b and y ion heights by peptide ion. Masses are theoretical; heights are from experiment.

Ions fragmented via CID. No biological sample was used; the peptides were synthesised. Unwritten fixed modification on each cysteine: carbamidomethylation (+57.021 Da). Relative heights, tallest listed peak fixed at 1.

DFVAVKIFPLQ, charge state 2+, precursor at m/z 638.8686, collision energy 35
260.160:0.03 <y2>
263.103:0.15 <b2>
357.213:0.64 <y3>
362.171:0.18 <b3>
373.234:0.01 <y6²⁺>
387.231:0.01 <b7²⁺>
433.208:0.19 <b4>
458.287:0.01 <y8²⁺>
504.282:0.41 <y4>
507.821:0.11 <y9²⁺>
509.292:0.03 <b9²⁺>
532.277:0.34 <b5>
565.834:0.03 <b10²⁺>
581.355:0.01 <y10²⁺>
617.366:0.08 <y5>
660.372:0.04 <b6>
745.461:0.44 <y6>
773.456:0.35 <b7>
844.529:0.24 <y7>
915.566:0.40 <y8>
920.524:1.00 <b8>
1014.635:0.09 <y9>
1017.577:0.02 <b9>
1130.661:0.29 <b10>
1161.703:0.01 <y10>

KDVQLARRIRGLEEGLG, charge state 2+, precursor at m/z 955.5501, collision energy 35
343.198:0.01 <b3>
375.187:0.01 <y4>
471.256:0.01 <b4>
472.264:0.01 <y9²⁺>
484.293:0.01 <b8²⁺>
504.230:0.01 <y5>
550.315:0.01 <y10²⁺>
584.340:0.01 <b5>
617.314:0.03 <y6>
628.365:0.02 <y11²⁺>
647.397:0.11 <b11²⁺>
655.377:0.03 <b6>
663.884:0.01 <y12²⁺>
674.336:0.02 <y7>
703.939:0.09 <b12²⁺>
720.426:0.02 <y13²⁺>
768.460:0.36 <b13²⁺>
784.455:0.05 <y14²⁺>
811.478:0.09 <b7>
830.437:0.04 <y8>
832.981:0.25 <b14²⁺>
833.989:1.00 <y15²⁺>
861.492:0.05 <b15²⁺>
891.503:0.35 <y16²⁺>
918.034:0.15 <b16²⁺>
943.521:0.04 <y9>
967.580:0.02 <b8>
1080.664:0.01 <b9>
1099.622:0.05 <y10>
1236.765:0.01 <b10>
1255.723:0.01 <y11>
1293.786:0.01 <b11>
1326.760:0.01 <y12>
1406.870:0.01 <b12>
1439.844:0.01 <y13>
1535.913:0.01 <b13>
1567.903:0.01 <y14>
1664.955:0.01 <b14>
1666.971:0.01 <y15>
1781.998:0.01 <y16>
1835.061:0.01 <b16>

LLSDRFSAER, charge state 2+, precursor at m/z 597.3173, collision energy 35
175.119:0.10 <y1>
227.175:0.04 <b2>
293.171:0.01 <b5²⁺>
304.162:0.02 <y2>
305.153:0.01 <y5²⁺>
314.207:0.01 <b3>
366.706:0.01 <b6²⁺>
375.199:0.04 <y3>
383.204:1.00 <y6²⁺>
410.222:0.01 <b7²⁺>
429.234:0.01 <b4>
440.717:0.04 <y7²⁺>
462.231:0.11 <y4>
484.233:0.08 <y8²⁺>
510.261:0.01 <b9²⁺>
540.775:0.10 <y9²⁺>
585.336:0.09 <b5>
609.299:0.21 <y5>
732.404:0.03 <b6>
765.400:0.02 <y6>
819.436:0.06 <b7>
880.427:0.01 <y7>
890.473:0.10 <b8>
967.459:0.01 <y8>
1019.516:0.53 <b9>
1080.543:0.01 <y9>

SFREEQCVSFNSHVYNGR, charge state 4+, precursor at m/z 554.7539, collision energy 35
173.595:0.01 <y3²⁺>
175.119:0.01 <y1>
196.108:0.01 <b3²⁺>
232.140:0.01 <y2>
235.108:0.02 <b2>
249.130:0.01 <y6³⁺>
255.127:0.01 <y4²⁺>
260.629:0.01 <b4²⁺>
278.140:0.01 <y7³⁺>
304.661:0.01 <y5²⁺>
346.183:0.01 <y3>
365.177:0.01 <y9³⁺>
373.191:0.02 <y6²⁺>
389.180:0.08 <b6²⁺>
391.209:0.04 <b3>
416.707:0.03 <y7²⁺>
469.195:0.12 <b7²⁺>
473.728:0.13 <y8²⁺>
480.554:0.10 <y12³⁺>
509.247:0.10 <y4>
518.729:0.20 <b8²⁺>
523.241:0.08 <y13³⁺>
547.262:0.06 <y9²⁺>
562.245:0.02 <b9²⁺>
590.778:1.00 <y10²⁺>
608.315:0.04 <y5>
609.269:0.02 <y15³⁺>
624.277:0.01 <b15³⁺>
635.780:0.01 <b10²⁺>
640.313:0.40 <y11²⁺>
649.294:0.07 <b5>
662.292:0.07 <b16³⁺>
681.299:0.01 <b17³⁺>
692.801:0.01 <b11²⁺>
710.325:0.03 <y17³⁺>
720.328:0.56 <y12²⁺>
736.317:0.01 <b12²⁺>
745.374:0.02 <y6>
777.353:0.09 <b6>
784.357:0.02 <y13²⁺>
804.847:0.01 <b13²⁺>
832.406:0.02 <y7>
854.381:0.01 <b14²⁺>
913.400:0.01 <y15²⁺>
937.383:0.06 <b7>
946.449:0.01 <y8>
991.450:0.01 <y16²⁺>
1021.445:0.01 <b17²⁺>
1036.452:0.01 <b8>
1093.517:0.01 <y9>
1123.484:0.01 <b9>
1180.549:0.01 <y10>
1439.648:0.01 <y12>